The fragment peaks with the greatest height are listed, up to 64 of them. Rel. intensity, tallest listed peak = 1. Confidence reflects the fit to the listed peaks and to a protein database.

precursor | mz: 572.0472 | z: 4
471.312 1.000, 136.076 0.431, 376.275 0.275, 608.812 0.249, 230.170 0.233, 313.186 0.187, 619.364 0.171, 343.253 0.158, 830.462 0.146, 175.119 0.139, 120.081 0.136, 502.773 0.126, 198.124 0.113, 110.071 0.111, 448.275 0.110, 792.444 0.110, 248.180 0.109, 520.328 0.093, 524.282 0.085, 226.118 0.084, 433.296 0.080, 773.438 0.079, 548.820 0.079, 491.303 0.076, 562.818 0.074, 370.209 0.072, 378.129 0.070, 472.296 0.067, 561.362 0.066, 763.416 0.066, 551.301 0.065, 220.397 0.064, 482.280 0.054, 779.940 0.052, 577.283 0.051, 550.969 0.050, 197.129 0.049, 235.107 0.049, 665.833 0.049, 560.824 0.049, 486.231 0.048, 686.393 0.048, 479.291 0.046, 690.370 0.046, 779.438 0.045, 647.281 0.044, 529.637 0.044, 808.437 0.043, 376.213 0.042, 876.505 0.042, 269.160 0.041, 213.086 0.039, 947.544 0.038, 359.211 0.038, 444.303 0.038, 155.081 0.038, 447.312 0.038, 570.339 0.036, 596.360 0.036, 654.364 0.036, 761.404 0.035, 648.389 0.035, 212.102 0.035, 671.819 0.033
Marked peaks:
| m/z | ion |
|---|---|
| 175.12 | y1 +R |
| 647.28 | y5 |
| 502.77 | y6++ +K[TMT6plex] |
| 608.81 | y8++ +PD |
| 665.83 | y9++ +N |
| 448.28 | b2 +[TMT6plex]-AF |
| 561.36 | b3 +I |
| 648.39 | b4 +S |
| 792.44 | b6 +SG |
| 120.08 | imm. F |
| 136.08 | imm. Y |
| 230.17 | intact tag |
Assignment: [TMT6plex]-AFISSGYNPDK[TMT6plex]PMEDR
Confidence in the match: almost certain, 99%
Other possibilities: none close
Mods: a TMT 6/10/11-plex tag on the N-terminus and a TMT 6/10/11-plex tag on K11 | Precursor mass error: +1.5 ppm | Backbone bonds with an ion: 9 of 15 | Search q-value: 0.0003 | Precursor neutral mass: 2284.160 Da

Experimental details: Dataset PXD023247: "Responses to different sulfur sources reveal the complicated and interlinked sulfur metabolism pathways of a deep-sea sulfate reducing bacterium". The sample derives from Oceanidesulfovibrio marinus. Sample conditions: run type: fraction series; strain: CS1; material: cells. The peptides come from proteins digested with trypsin. Acquisition: HCD on Q Exactive Plus.